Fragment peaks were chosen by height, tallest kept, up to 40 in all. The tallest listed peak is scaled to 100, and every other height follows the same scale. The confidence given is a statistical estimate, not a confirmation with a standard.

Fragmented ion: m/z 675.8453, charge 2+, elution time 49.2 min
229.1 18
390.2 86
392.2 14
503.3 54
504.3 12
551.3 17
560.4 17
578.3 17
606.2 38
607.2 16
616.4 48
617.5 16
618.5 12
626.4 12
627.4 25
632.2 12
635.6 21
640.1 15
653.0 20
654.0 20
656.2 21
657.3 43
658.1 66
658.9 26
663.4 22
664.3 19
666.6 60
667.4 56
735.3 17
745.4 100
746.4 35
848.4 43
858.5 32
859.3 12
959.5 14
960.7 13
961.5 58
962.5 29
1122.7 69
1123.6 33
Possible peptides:
1) VEM(+31.99)TLEILNEK [90%]
Modified residues: dioxidation on M3
Calculated monoisotopic mass: 1349.6748 Da
Precursor mass error: +0.9 ppm
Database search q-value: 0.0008
Source protein: Myoferlin (MYOF, Q9NZM1)
Protein positions: 1966-1976
Protein's organism: Homo sapiens
Stretches of unproven order: N9-K11
Assignments: y(3)+ 390.2, y(4)+ 503.3, y(5)+ 616.4, y(6)+ 745.4, y(7)+ 858.5, y(8)+ 959.5, y(9)+ 1122.7, y(10)++ 626.4, b(2)+ 229.1, b(3)+ 392.2, b(5)+ 606.2, b(6)+ 735.3, b(7)+ 848.4, b(8)+ 961.5, a(5)+ 578.3, prec-H2O++ 666.6, y(4)+ isotope 504.3, b(5)+ isotope 607.2, y(5)+ isotope 617.5, y(6)+ isotope 746.4, y(7)+ isotope 859.3, b(8)+ isotope 962.5, y(9)+ isotope 1123.6

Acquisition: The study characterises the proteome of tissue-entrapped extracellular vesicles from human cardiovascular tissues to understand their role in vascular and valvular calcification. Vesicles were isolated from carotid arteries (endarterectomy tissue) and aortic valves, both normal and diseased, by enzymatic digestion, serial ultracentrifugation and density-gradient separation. Experimental condition: organism: Homo sapiens; material: carotid artery tissue extracellular vesicles. enzyme=trypsin. How were the spectra acquired? On Orbitrap Fusion Lumos, using CID. Fragment masses are of low resolution, good to about 0.5 m/z.